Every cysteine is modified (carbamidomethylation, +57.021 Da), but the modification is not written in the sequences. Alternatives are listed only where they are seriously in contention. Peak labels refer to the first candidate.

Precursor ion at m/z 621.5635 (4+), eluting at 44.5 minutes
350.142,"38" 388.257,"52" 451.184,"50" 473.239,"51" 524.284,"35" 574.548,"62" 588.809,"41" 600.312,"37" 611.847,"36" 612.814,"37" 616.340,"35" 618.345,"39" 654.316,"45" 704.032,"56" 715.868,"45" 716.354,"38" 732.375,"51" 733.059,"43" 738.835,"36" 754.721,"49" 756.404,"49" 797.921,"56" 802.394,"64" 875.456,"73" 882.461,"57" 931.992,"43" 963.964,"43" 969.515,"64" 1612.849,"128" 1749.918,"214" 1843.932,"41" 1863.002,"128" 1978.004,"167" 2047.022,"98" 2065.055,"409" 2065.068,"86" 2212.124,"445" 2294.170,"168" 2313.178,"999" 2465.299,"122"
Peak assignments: 388.257 y(4), 969.515 y(9), 756.404 y(14)^2, 1612.849 y(15) +T, 1749.918 y(16) +H, 875.456 y(16)^2, 1863.002 y(17) +L, 931.992 y(17)^2, 1978.004 y(18) +D, 2065.055 y(19) +S, 2212.124 y(20) +F, 2313.178 y(21) +T, 618.345 y(12)-18^2, 797.921 y(15)-18^2, 2047.022 y(19)-18, 350.142 internal FSD
Proposed sequence: AVTFSDLHTEEGVKSVEEHLAGK
ID confidence: 90%
Other possibilities: n/a
Modified residues: none | Intensity explained: 69% | Cleavages seen: 10 of 22 | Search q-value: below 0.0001 | Precursor neutral mass: 2482.225 Da | Order not shown by the fragments: A1-V2, E10-K14, S15-H19, L20-K23

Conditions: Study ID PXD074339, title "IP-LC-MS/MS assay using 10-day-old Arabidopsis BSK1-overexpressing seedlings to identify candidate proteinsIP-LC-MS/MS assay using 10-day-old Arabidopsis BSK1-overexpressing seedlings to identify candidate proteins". Source organism: Arabidopsis thaliana. Sample details: material: seedlings; time: 10 days; extract: anti-GFP immunoprecipitation. Enzyme used for proteolysis: trypsin. The fragmentation method was CID, and the measurements were made on timsTOF Pro.